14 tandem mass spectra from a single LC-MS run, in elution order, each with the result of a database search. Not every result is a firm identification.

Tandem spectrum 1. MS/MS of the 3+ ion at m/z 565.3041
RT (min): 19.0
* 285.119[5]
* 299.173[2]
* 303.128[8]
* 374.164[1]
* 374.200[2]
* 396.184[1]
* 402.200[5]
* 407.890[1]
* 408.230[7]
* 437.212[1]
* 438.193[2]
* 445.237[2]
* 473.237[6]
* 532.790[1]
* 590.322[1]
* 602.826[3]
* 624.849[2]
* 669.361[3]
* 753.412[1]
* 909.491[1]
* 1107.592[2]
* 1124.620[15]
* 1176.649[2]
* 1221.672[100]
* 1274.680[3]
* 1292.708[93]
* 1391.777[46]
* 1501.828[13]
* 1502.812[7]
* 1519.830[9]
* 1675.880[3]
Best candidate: SSQVAPPTTRPTPQAR
Estimated probability: 90%
Peak annotations:
m/z 669.361: y6
m/z 1124.620: y10
m/z 1221.672: y11
m/z 1292.708: y12
m/z 1391.777: y13
m/z 1519.830: y14
m/z 303.128: b3
m/z 402.200: b4
m/z 473.237: b5
m/z 909.491: y8-NH3
m/z 1107.592: y10-NH3
m/z 602.826: y11-NH3^2+
m/z 1274.680: y12-H2O
m/z 1501.828: y14-H2O
m/z 1502.812: y14-NH3
m/z 285.119: b3-H2O
m/z 299.173: internal-QVA

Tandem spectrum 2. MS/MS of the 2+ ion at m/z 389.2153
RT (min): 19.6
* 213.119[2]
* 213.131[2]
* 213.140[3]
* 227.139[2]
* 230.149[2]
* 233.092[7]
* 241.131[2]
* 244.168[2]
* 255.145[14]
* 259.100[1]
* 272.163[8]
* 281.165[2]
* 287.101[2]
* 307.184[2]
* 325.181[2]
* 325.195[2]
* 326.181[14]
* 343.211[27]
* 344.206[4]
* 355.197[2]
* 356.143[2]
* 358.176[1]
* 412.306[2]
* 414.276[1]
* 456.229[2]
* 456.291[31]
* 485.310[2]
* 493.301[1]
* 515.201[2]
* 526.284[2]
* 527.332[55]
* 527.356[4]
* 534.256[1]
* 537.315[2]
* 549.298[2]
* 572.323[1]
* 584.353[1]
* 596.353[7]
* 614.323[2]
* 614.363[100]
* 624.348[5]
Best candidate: YSALAPR
Estimated probability: 99%
Peak annotations:
m/z 343.211: y3
m/z 456.291: y4
m/z 527.332: y5
m/z 614.363: y6
m/z 255.145: y2-NH3
m/z 326.181: y3-NH3
m/z 596.353: y6-H2O
m/z 233.092: b2-H2O

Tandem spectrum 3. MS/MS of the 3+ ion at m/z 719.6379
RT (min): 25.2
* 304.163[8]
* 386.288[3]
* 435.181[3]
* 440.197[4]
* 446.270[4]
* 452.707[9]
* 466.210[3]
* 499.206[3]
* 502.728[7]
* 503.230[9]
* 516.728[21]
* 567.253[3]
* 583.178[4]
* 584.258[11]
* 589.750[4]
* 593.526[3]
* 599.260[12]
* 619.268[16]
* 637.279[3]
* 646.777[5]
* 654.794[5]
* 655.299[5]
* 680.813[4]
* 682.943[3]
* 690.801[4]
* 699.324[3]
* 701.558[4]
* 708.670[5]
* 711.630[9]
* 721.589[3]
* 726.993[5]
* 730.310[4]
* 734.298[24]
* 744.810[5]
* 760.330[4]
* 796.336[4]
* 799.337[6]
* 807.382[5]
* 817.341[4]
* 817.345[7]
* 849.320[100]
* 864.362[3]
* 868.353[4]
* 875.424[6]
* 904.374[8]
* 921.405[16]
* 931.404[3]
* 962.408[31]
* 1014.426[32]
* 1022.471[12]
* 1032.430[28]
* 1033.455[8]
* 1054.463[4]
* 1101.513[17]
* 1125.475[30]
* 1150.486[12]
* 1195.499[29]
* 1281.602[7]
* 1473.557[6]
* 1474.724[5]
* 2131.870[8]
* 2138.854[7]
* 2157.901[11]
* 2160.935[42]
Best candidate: TGN[Deamidated]GHVYSSQYIDDDEAER
Estimated probability: 90%
Peak annotations:
m/z 304.163: y2
m/z 619.268: y5
m/z 734.298: y6
m/z 849.320: y7
m/z 962.408: y8
m/z 1125.475: y9
m/z 567.253: b6
m/z 730.310: b7
m/z 817.345: b8
m/z 904.374: b9
m/z 1032.430: b10
m/z 516.728: b10^2+
m/z 1195.499: b11
m/z 654.794: b12^2+
m/z 799.337: b8-H2O
m/z 1014.426: b10-H2O
m/z 589.750: b11-NH3^2+
m/z 655.299: b12^2+ M+1

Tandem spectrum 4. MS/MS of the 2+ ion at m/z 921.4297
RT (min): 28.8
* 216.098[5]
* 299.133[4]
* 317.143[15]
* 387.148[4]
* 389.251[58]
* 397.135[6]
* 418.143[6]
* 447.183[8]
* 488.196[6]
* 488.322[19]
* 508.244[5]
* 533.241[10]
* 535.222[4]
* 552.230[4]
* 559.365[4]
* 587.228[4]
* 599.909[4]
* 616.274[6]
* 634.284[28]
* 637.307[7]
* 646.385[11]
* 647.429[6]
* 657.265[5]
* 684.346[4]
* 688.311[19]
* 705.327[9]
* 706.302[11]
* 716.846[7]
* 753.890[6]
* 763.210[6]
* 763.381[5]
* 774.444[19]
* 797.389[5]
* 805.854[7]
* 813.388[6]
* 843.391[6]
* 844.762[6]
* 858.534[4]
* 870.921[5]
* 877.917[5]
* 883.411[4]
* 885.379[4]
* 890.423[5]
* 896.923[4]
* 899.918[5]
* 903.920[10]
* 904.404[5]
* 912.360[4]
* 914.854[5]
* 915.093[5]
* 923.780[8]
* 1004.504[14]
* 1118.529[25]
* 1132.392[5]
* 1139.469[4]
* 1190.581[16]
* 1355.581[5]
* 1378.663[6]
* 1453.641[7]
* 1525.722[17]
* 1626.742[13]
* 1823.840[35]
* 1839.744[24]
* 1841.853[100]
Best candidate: SQTFSTADDN[Deamidated]QSAVTIR
Estimated probability: 95%
Peak annotations:
m/z 389.251: y3
m/z 488.322: y4
m/z 559.365: y5
m/z 646.385: y6
m/z 774.444: y7
m/z 1004.504: y9
m/z 1190.581: y11
m/z 1378.663: y13
m/z 1525.722: y14
m/z 1626.742: y15
m/z 877.917: y16^2+
m/z 216.098: b2
m/z 317.143: b3
m/z 637.307: y12-H2O^2+
m/z 299.133: b3-H2O
m/z 447.183: b4-NH3
m/z 533.241: b5-H2O
m/z 634.284: b6-H2O
m/z 705.327: b7-H2O
m/z 706.302: b7-NH3
m/z 1841.853: prec

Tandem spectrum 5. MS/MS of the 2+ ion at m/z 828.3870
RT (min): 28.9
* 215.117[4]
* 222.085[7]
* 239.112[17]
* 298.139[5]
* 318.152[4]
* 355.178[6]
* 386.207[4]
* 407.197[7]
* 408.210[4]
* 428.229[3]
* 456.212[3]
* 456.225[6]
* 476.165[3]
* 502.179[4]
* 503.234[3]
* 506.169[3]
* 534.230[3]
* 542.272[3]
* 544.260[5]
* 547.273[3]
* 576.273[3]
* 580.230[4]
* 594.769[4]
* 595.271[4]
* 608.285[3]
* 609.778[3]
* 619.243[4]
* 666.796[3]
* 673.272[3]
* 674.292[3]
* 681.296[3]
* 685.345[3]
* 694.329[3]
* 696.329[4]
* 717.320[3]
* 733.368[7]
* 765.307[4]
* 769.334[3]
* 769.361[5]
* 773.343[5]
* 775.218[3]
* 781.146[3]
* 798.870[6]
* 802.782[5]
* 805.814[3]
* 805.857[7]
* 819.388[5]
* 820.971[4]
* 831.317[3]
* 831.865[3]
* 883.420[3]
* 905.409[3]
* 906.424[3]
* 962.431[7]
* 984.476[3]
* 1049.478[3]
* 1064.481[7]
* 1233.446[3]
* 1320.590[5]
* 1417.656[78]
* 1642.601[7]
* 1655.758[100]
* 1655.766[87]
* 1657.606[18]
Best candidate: THPAWTGGN[Deamidated]AQLMDR
Estimated probability: 50%
Other contenders: THPAWTGGNAQ[Deamidated]LMDR (confidence 10%)
The doubt is over which residue is modified.
Peak annotations for the first candidate:
m/z 733.368: y6
m/z 905.409: y8
m/z 962.431: y9
m/z 1320.590: y12
m/z 1417.656: y13
m/z 239.112: b2
m/z 407.197: b4
m/z 694.329: b6
m/z 769.334: y14-NH3^2+
m/z 318.152: b3-H2O
m/z 609.778: b12-NH3^2+
m/z 1655.758: prec

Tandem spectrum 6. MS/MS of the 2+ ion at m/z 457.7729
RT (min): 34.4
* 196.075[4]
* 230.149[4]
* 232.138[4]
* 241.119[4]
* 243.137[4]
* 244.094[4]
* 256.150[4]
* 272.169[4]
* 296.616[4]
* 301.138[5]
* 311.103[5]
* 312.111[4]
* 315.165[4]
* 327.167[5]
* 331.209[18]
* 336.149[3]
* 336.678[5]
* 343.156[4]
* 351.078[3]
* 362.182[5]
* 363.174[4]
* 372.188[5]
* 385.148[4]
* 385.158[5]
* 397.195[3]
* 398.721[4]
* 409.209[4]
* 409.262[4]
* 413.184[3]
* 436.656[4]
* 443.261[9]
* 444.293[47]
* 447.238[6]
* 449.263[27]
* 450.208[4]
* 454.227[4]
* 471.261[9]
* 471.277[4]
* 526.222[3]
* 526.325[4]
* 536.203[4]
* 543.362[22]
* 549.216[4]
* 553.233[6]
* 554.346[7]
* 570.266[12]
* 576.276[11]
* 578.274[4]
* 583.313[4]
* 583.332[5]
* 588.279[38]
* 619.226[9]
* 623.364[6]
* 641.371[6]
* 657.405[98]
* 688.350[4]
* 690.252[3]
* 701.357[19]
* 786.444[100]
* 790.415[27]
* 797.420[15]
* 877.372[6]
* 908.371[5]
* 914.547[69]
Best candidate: KENVIVGR
Estimated probability: 99%
Peak annotations:
m/z 232.138: y2
m/z 331.209: y3
m/z 444.293: y4
m/z 543.362: y5
m/z 657.405: y6
m/z 786.444: y7
m/z 372.188: b3
m/z 471.261: b4
m/z 241.119: b2-NH3
m/z 454.227: b4-NH3
m/z 230.149: a2
m/z 443.261: a4
m/z 449.263: prec-NH3^2+
m/z 914.547: prec
m/z 244.094: internal-EN

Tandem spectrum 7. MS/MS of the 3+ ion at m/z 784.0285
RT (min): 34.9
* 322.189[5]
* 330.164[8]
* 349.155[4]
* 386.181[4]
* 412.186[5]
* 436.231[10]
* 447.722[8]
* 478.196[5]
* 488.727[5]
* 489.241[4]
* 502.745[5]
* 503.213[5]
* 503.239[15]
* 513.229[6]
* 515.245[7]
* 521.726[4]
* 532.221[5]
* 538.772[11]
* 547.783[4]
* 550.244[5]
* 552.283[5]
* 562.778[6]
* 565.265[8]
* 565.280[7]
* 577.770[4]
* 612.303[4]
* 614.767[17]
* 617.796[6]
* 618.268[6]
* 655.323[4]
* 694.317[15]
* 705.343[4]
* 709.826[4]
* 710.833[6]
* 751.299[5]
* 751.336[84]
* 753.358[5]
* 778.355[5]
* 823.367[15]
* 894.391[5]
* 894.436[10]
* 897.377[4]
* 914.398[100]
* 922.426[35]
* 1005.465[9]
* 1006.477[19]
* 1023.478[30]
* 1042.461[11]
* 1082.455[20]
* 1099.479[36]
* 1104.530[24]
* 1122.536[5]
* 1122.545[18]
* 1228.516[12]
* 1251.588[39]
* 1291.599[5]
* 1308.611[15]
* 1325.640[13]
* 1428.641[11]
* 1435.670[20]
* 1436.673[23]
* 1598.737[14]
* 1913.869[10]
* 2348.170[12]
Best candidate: KPYN[Deamidated]DFGVTVEGQYGEENFR
Estimated probability: 90%
Peak annotations:
m/z 322.189: y2
m/z 436.231: y3
m/z 565.280: y4
m/z 694.317: y5
m/z 751.336: y6
m/z 914.398: y7
m/z 1042.461: y8
m/z 521.726: y8^2+
m/z 1099.479: y9
m/z 550.244: y9^2+
m/z 1228.516: y10
m/z 614.767: y10^2+
m/z 1428.641: y12
m/z 823.367: b7
m/z 412.186: b7^2+
m/z 922.426: b8
m/z 1023.478: b9
m/z 1122.545: b10
m/z 1251.588: b11
m/z 1308.611: b12
m/z 1436.673: b13
m/z 897.377: y7-NH3
m/z 1082.455: y9-NH3
m/z 1005.465: b9-H2O
m/z 503.239: b9-H2O^2+
m/z 1104.530: b10-H2O
m/z 1291.599: b12-NH3
m/z 709.826: b13-H2O^2+
m/z 894.436: a8
m/z 778.355: prec-NH3^3+
m/z 330.164: internal-TVE
m/z 478.196: internal-EGQY

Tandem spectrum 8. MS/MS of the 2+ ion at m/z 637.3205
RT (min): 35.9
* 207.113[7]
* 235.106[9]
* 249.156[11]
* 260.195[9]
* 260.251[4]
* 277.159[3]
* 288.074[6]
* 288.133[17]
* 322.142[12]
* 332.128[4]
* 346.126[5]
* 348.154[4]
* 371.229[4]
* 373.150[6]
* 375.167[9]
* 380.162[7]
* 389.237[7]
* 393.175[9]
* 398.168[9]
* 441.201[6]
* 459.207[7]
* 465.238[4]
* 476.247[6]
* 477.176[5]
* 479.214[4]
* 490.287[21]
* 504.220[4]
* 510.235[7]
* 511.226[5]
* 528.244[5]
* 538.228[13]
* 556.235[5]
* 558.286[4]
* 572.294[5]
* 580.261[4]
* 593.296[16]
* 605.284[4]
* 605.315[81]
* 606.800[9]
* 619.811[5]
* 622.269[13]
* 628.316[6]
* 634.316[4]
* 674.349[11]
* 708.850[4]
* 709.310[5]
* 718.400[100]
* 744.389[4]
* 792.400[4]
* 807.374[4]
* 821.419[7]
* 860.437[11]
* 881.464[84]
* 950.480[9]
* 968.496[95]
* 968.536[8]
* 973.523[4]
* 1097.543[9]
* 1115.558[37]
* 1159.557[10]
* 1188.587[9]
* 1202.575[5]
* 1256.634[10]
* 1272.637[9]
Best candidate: ASFSYIDTELK
Estimated probability: 99%
Peak annotations:
m/z 260.195: y2
m/z 389.237: y3
m/z 490.287: y4
m/z 605.315: y5
m/z 718.400: y6
m/z 881.464: y7
m/z 968.496: y8
m/z 1115.558: y9
m/z 558.286: y9^2+
m/z 1202.575: y10
m/z 393.175: b4
m/z 556.235: b5
m/z 371.229: y3-H2O
m/z 950.480: y8-H2O
m/z 1097.543: y9-H2O
m/z 593.296: y10-NH3^2+
m/z 288.133: b3-H2O
m/z 375.167: b4-H2O
m/z 538.228: b5-H2O
m/z 528.244: a5
m/z 628.316: prec-H2O^2+
m/z 207.113: internal-SF-CO
m/z 235.106: internal-SF
m/z 322.142: internal-SFS
m/z 346.126: internal-DTE
m/z 380.162: internal-FSY-H2O
m/z 398.168: internal-FSY
m/z 459.207: internal-IDTE
m/z 479.214: internal-SYID

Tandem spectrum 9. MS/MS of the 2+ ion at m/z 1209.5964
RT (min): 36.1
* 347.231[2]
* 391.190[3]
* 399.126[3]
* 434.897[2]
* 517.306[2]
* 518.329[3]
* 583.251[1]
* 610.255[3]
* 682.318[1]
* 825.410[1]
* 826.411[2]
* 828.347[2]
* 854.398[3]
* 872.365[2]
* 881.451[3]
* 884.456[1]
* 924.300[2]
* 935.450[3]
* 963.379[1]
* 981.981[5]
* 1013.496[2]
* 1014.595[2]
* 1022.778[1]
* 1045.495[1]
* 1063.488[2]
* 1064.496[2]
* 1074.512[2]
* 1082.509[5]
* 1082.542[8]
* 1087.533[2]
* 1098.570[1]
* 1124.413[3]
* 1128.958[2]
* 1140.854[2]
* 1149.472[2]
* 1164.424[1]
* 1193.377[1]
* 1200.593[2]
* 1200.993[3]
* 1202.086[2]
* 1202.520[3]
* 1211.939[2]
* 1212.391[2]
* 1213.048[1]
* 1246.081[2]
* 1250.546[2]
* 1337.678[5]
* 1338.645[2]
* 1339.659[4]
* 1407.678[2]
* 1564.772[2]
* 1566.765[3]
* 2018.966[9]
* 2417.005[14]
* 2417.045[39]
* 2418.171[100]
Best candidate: ATVQGPDGQQ[Deamidated]VPVQMGSYGVGVSR
Estimated probability: 45%
Peak annotations:
m/z 517.306: y5
m/z 881.451: y9
m/z 1564.772: y15
m/z 2018.966: y20
m/z 854.398: b9
m/z 1082.509: b11
m/z 1064.496: b11-H2O
m/z 1200.593: prec-H2O^2+
m/z 2418.171: prec

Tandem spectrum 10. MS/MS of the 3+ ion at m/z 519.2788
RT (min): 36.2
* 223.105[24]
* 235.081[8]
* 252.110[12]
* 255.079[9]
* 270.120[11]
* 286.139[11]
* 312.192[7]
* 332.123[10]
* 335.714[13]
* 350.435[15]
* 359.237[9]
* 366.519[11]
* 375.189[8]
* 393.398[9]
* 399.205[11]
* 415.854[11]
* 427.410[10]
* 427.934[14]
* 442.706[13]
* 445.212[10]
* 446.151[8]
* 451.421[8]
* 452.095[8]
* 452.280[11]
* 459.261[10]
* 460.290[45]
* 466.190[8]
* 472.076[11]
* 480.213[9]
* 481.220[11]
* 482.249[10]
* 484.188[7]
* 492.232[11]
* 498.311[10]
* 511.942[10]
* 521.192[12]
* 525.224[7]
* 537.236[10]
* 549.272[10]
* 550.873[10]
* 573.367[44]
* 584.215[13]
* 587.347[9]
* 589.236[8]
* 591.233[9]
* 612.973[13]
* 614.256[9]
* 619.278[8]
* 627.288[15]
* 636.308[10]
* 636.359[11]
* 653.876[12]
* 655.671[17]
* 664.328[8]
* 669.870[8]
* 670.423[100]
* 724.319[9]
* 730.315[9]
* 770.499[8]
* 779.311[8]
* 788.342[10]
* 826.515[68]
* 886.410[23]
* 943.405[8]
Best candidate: SYNN[Deamidated]HIGVPLTLAR
Estimated probability: 40%
Other contenders: SYN[Deamidated]NHIGVPLTLAR (confidence 35%)
The doubt is over which residue is modified.
Peak annotations for the first candidate:
m/z 359.237: y3
m/z 460.290: y4
m/z 573.367: y5
m/z 670.423: y6
m/z 335.714: y6^2+
m/z 826.515: y8
m/z 730.315: b6
m/z 886.410: b8
m/z 492.232: b9^2+
m/z 587.347: y11-H2O^2+
m/z 223.105: a2
m/z 312.192: internal-PLT

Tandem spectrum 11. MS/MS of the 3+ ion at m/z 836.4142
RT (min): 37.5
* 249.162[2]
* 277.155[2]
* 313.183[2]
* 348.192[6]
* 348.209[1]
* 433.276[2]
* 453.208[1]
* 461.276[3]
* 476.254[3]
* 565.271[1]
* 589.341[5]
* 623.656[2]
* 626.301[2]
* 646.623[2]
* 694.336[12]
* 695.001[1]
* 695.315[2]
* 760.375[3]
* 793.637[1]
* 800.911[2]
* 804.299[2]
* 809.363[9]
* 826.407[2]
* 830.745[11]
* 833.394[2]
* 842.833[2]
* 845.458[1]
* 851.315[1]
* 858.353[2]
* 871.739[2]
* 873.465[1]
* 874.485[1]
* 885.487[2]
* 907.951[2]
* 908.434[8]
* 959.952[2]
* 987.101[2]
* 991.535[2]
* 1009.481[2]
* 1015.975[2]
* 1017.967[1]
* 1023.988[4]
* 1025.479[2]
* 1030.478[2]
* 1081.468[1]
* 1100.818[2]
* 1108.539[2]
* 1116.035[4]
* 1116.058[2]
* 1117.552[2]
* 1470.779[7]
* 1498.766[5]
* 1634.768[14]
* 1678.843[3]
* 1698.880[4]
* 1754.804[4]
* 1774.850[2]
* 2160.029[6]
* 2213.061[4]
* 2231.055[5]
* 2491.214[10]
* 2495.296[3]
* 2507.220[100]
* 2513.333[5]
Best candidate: IYALQFHPEVYHTVN[Deamidated]GPAMYR
Estimated probability: 90%
Peak annotations:
m/z 694.336: y6
m/z 809.363: y7
m/z 908.434: y8
m/z 1009.481: y9
m/z 1634.768: y14
m/z 959.952: y16^2+
m/z 1023.988: y17^2+
m/z 2160.029: y18
m/z 2231.055: y19
m/z 1116.035: y19^2+
m/z 277.155: b2
m/z 348.192: b3
m/z 461.276: b4
m/z 589.341: b5
m/z 873.465: b7
m/z 1498.766: b12
m/z 1698.880: b14
m/z 1754.804: y15-NH3
m/z 2213.061: y19-H2O
m/z 249.162: a2
m/z 830.745: prec-NH3^3+
m/z 2507.220: prec
m/z 453.208: internal-HTVN[Deamidated]
m/z 476.254: internal-YALQ

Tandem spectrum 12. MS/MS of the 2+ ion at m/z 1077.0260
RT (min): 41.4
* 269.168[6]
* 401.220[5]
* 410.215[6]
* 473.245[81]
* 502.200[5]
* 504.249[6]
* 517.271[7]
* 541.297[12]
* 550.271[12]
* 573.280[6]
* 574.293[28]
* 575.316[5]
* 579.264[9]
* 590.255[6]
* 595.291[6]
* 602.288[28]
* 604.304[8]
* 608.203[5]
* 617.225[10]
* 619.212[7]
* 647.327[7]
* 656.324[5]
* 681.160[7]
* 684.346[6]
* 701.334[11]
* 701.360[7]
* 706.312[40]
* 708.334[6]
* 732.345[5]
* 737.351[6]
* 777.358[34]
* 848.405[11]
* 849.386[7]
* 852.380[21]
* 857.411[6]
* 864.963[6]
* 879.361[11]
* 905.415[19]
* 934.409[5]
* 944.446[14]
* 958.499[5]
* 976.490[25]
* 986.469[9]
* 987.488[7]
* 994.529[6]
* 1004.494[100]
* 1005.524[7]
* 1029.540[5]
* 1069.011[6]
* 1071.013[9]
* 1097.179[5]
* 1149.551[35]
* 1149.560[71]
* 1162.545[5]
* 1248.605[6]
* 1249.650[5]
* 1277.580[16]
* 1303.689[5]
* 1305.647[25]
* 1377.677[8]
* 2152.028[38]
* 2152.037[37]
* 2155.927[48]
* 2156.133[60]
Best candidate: AMLDFQAAGVPTVDYGN[Deamidated]NIR
Estimated probability: 55%
Other contenders: AMLDFQAAGVPTVDYGNN[Deamidated]IR (confidence 20%); AMLDFQAAGVPTVDYGNNIR[Deamidated] (confidence 15%)
The doubt is over which residue is modified.
Peak annotations for the first candidate:
m/z 517.271: y4
m/z 574.293: y5
m/z 737.351: y6
m/z 852.380: y7
m/z 1149.551: y10
m/z 1248.605: y11
m/z 1305.647: y12
m/z 706.312: b6
m/z 777.358: b7
m/z 848.405: b8
m/z 905.415: b9
m/z 1004.494: b10
m/z 934.409: y8-NH3
m/z 986.469: b10-H2O
m/z 976.490: a10

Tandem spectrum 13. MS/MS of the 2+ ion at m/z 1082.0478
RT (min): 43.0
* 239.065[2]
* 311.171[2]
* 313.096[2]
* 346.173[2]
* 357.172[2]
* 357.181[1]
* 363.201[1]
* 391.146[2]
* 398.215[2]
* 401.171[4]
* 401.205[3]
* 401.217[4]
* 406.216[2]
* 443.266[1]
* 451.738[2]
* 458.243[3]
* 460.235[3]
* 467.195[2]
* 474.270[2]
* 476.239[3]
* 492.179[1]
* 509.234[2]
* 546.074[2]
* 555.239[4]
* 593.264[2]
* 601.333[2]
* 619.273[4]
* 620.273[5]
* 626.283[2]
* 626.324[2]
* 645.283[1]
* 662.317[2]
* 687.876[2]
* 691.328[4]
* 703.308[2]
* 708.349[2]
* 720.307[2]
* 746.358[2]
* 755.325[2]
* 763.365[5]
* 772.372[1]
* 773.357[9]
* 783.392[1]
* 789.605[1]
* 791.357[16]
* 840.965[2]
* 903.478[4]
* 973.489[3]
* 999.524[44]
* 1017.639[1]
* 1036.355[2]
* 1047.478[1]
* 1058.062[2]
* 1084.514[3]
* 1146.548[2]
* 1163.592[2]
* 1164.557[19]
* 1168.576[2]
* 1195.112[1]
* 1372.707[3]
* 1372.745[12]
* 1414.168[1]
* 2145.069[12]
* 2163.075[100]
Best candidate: AFN[Deamidated]GLDATPLYPPIYQPER
Estimated probability: 45%
Peak annotations:
m/z 401.217: y3
m/z 999.524: y8
m/z 619.273: b6
m/z 791.357: b8
m/z 1164.557: b11
m/z 1146.548: b11-H2O
m/z 763.365: a8
m/z 2163.075: prec
m/z 401.205: internal-LDAT

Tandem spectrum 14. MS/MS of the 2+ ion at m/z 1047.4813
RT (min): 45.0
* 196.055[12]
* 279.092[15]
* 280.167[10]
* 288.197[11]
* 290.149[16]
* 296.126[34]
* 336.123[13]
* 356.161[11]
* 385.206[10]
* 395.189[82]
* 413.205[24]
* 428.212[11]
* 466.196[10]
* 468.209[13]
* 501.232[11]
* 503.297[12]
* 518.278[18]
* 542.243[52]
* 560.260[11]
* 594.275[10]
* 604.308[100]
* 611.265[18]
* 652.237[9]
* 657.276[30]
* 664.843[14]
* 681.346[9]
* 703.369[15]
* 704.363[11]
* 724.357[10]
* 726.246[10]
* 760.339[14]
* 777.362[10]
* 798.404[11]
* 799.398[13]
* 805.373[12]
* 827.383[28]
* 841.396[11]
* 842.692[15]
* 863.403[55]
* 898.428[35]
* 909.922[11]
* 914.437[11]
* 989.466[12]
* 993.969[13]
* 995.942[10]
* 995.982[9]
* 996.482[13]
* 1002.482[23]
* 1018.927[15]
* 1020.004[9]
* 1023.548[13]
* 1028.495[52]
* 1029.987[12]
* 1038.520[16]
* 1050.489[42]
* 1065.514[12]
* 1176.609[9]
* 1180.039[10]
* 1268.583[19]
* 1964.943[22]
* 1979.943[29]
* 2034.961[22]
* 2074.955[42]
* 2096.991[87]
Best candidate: DPTVEN[Deamidated]GLAFWC[Carbamidomethyl]VSDNLR
Estimated probability: 75%
Peak annotations:
m/z 604.308: y5
m/z 703.369: y6
m/z 863.403: y7
m/z 841.396: y14^2+
m/z 413.205: b4
m/z 542.243: b5
m/z 657.276: b6
m/z 827.383: b8
m/z 898.428: b9
m/z 296.126: b3-H2O
m/z 395.189: b4-H2O
m/z 518.278: internal-LAFW

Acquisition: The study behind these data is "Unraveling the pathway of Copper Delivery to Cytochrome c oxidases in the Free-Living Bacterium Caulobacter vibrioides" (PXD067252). Organism: Caulobacter vibrioides NA1000. Sample details: strain: NA1000; material: whole cells. Protease for the digest: trypsin. MS instrument: timsTOF Pro.